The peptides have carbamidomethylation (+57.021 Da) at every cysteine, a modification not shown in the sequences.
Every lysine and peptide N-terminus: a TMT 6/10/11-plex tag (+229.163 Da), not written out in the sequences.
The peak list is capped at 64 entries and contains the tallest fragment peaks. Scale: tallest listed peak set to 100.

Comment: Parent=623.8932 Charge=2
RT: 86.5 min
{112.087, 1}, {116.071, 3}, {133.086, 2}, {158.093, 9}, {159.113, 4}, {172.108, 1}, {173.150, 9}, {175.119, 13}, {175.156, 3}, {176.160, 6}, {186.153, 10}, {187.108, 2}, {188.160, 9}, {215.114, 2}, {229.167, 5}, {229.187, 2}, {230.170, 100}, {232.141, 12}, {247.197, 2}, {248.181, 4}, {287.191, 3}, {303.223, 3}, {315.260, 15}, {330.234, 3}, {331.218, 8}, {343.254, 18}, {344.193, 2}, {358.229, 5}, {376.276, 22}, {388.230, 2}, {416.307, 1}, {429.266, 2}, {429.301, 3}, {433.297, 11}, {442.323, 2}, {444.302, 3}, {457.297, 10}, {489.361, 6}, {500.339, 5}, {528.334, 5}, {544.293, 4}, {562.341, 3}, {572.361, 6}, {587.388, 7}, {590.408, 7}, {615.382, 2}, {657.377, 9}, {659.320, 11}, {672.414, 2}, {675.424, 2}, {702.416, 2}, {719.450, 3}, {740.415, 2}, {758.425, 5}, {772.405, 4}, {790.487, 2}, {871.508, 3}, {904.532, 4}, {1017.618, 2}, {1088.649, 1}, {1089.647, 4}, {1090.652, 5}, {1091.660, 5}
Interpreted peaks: 230.170: whole tag, 315.260: a1, 343.254: b1, 376.276: y1, 429.301: a2, 457.297: b2, 489.361: y2, 500.339: a3, 528.334: b3, 590.408: y3, 615.382: prec-17^2, 657.377: b4, 719.450: y4, 740.415: b5-18, 758.425: b5, 790.487: y5, 871.508: b6, 904.532: y6
Top candidate: LNAETIK [almost certain, 99%]
Molecular formula: C50[13C]8H101N11[15N]2O16 | Error: +1.6 ppm | Intensity explained: 52% | Residues whose order the peaks leave open: none
Apparently also in the isolation window: QADDLISVR, 2+, precursor 623.35. Ions: 175.119: y1, 429.266: b2, 544.293: b3, 587.388: y5, 659.320: b4, 702.416: y6, 772.405: b5

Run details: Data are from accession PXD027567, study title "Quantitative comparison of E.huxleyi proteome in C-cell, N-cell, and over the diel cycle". Sample organism: Emiliania huxleyi. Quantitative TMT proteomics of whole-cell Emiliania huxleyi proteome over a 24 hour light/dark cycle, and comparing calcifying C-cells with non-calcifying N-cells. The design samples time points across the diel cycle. Cleavage enzyme: trypsin. Instrument: Q Exactive HF, HCD.